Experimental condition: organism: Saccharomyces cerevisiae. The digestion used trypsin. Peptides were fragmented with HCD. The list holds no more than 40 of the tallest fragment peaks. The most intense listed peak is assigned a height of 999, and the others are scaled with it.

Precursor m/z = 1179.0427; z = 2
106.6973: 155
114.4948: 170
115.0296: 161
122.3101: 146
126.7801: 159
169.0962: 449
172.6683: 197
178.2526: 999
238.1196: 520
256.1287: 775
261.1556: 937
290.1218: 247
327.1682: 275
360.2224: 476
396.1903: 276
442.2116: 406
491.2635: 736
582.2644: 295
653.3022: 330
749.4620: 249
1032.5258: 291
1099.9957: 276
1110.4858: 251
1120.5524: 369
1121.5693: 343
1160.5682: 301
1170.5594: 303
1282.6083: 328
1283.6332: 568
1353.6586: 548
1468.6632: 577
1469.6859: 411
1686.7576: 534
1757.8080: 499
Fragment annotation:
y2 +NK: 261.1556
y3 +V: 360.2224
y4 +M: 491.2635
y9: 1032.5258
y11 +YS: 1282.6083
y12 +A: 1353.6586
y15 +SMN[Deamidated]: 1686.7576
y16 +A: 1757.8080
y20²⁺: 1099.9957
b3 +GTP: 256.1287
b4 +A: 327.1682
b3-H2O: 238.1196
b5-H2O: 396.1903
b6-H2O: 582.2644
b7-H2O: 653.3022
PA internal: 169.0962
Match: GTPASWASMN[Deamidated]AYSGHSFIMVNK 0.98
Elemental formula: C104H153N27O32S2
Theoretical neutral mass: 2356.0616 Da
Share of listed intensity explained: 56%
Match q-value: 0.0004
Measured neutral mass: 2356.071 Da